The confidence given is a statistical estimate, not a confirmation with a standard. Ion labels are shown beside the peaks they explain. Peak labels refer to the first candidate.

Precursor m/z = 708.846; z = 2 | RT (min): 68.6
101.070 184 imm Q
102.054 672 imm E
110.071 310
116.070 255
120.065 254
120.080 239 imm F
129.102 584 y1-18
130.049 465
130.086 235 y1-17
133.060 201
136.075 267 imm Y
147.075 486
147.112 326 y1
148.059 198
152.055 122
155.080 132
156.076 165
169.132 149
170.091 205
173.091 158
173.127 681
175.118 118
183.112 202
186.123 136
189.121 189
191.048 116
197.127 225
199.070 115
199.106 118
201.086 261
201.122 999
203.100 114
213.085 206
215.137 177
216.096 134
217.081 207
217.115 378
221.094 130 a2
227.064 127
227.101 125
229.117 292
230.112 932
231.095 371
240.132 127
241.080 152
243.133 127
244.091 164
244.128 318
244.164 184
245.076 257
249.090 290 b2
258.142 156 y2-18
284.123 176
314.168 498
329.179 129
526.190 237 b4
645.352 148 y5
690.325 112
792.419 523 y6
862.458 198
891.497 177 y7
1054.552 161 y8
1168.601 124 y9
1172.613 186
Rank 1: M[Oxidation]TNYVFQQLEK, 99%
Molecular formula: C63H97N15O20S; Bond coverage: 6 of 10; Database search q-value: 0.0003; Source protein: Phosphoribosylaminoimidazole-succinocarboxamide synthase (purC, A0ABX6JGG4); Residues: 53-63; Species: Blautia producta; Neutral mass: 1415.677 Da; Order not shown by the fragments: M1-T2, Q7-E10

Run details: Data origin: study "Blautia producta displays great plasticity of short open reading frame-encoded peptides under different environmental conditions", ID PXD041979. Sample from Blautia producta ATCC 27340 = DSM 2950. These conditions combined YCFA or BHI medium, different pH values and supplements (yeast extract, short-chain fatty acids or LPS). Full proteomes and low-molecular-weight fractions (after acidic or basic depletion of large proteins) were analysed by bottom-up proteomics, and two conditions were also analysed by top-down proteomics. enzyme=trypsin. Precursor fragmentation: HCD.